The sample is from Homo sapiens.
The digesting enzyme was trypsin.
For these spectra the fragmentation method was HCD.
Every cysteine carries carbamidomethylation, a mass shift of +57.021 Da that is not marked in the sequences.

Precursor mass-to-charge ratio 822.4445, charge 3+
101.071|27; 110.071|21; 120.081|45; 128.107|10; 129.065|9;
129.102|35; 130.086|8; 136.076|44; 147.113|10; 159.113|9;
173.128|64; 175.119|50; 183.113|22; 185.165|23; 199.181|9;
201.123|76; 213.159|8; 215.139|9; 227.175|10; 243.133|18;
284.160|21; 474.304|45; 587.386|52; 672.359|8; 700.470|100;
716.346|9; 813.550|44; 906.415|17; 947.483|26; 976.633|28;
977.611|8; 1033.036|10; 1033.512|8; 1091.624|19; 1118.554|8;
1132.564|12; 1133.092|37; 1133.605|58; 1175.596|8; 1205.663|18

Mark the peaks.
  175.119 y1+ +R
  474.304 y4+ +SLV
  587.386 y5+ +L
  700.470 y6+ +L
  813.550 y7+ +I
  976.633 y8+ +Y
  1091.624 y9+ +D
  1205.663 y10+ +N
  1033.036 y17++
  1133.092 y19++ +TV
  201.123 b2+ +VT
  672.359 b6+
  947.483 b8+ +FQ
  1132.564 b10+ +GQ
  183.113 b2-H2O+
  284.160 b3-H2O+
  173.128 a2+
  185.165 internal LV-CO
  199.181 internal IL-CO
  213.159 internal LV
  227.175 internal IL
  101.071 imm(Q)
  120.081 imm(F)
  136.076 imm(Y)

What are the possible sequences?
VTTVDRFQGQQNDYILLSLVR
Reliability: 99%
Also possible: none in contention